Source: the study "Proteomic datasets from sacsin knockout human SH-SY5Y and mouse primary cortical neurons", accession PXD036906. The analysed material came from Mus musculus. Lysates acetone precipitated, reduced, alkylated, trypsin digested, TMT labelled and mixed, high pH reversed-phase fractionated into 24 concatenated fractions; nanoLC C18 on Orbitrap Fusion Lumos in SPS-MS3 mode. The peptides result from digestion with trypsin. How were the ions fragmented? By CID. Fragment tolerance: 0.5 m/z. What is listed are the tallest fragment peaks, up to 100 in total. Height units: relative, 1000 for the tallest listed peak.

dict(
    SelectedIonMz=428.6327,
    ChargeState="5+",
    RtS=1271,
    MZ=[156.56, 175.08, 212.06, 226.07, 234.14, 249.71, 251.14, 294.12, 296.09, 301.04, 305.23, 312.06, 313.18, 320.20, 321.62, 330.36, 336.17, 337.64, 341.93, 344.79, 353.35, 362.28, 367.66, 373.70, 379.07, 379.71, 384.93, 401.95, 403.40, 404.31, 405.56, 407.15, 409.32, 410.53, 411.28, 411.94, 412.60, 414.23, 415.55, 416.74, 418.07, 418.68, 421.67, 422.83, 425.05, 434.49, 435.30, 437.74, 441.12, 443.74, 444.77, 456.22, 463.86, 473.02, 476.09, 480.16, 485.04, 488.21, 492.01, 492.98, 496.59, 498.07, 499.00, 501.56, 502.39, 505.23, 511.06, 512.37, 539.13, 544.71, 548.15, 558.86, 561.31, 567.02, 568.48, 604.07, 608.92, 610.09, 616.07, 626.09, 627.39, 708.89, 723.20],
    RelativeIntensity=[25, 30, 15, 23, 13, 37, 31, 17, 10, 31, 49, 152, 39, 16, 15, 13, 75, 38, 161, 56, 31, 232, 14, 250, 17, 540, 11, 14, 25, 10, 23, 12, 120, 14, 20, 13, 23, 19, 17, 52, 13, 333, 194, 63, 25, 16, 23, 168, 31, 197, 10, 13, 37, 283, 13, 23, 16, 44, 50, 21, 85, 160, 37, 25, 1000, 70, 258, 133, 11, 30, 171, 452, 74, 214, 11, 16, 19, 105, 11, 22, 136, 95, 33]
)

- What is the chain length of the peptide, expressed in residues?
  14 residues.

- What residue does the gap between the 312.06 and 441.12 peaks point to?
  The interval measures 129.06 and matches glutamate (E), residue mass 129.04.

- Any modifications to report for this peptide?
  Yes. Modification(s): a TMT 6/10/11-plex tag on the N-terminus and a TMT 6/10/11-plex tag on K2.

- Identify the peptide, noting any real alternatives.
    [+229.1629]-SK[+229.1629]AEELHYPQGEHR	0.99

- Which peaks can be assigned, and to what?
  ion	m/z
b5²⁺	502.39
y9³⁺	379.71
b6²⁺	558.86
b7³⁺	418.68
b8³⁺	473.02
b3²⁺ or y9-H2O³⁺	373.70
y6²⁺	362.28
y7²⁺	443.74
b10³⁺	548.15
b4²⁺	437.74
y8³⁺	341.93
y4	498.07
y2	312.06
b7²⁺	627.39
y8²⁺	512.37
b12³⁺	610.09
b8²⁺	708.89
y4 13C	499.00
y3	441.12
y1	175.08

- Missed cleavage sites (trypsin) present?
  After K2; 1 in total.